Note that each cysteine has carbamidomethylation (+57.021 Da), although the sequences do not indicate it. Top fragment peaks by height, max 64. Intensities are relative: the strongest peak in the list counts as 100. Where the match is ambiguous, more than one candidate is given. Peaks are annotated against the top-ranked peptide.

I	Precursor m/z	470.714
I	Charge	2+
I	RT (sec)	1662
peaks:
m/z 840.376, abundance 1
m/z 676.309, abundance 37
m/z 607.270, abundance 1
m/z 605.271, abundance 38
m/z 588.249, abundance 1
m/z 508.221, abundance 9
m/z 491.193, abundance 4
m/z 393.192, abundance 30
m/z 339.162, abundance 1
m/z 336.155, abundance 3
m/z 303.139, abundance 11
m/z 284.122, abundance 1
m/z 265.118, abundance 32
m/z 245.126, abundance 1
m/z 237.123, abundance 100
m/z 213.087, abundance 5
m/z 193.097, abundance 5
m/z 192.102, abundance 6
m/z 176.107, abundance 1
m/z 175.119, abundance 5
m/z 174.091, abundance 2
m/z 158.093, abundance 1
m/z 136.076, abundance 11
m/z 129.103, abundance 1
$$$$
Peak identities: 136.076 immonium Y | 158.093 y1-NH3 | 175.119 y1 | 213.087 internal PD | 237.123 a2 | 245.126 y2-NH3 | 265.118 b2 | 284.122 internal APD | 303.139 y5++ | 336.155 b3 | 393.192 y3 | 491.193 y4-NH3 | 508.221 y4 | 588.249 y5-NH3 | 605.271 y5 | 676.309 y6
Sequence: TYAPDMSR (confidence 0.99)
Bonds covered: 5 of 7; Organism: Homo sapiens; Neutral mass: 939.413 Da

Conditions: The sample was prepared from Homo sapiens. Spectra were acquired by HCD fragmentation.